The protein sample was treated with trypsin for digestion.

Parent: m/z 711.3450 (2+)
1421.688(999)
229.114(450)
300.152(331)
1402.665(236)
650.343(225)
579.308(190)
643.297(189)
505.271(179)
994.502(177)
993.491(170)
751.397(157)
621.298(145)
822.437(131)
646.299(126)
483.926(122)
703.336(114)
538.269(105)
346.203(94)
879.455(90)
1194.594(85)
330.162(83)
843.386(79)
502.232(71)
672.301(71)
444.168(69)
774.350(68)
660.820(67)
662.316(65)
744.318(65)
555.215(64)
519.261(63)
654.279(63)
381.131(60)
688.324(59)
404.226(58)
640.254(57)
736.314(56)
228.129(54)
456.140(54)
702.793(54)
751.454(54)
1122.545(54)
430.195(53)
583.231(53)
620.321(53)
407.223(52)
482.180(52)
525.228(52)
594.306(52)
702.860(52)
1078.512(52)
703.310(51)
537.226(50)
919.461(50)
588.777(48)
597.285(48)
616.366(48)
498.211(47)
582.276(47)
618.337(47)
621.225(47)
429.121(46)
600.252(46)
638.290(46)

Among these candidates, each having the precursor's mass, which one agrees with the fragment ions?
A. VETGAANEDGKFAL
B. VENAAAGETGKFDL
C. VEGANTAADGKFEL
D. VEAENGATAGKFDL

Candidate D.

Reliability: 99%
Fragment annotation: 229.11 (b2), 300.15 (b3), 404.23 (internal AGKF), 444.17 (internal EAEN), 505.27 (y4-NH3), 525.23 (b5-H2O), 579.31 (y5), 583.23 (b6-NH3), 588.78 (y12-NH3^2), 597.29 (y12^2), 600.25 (b6), 650.34 (y6), 654.28 (b7-NH3), 751.40 (y7), 822.44 (y8), 843.39 (b9), 879.46 (y9), 993.49 (y10), 994.50 (y10 M+1), 1122.55 (y11)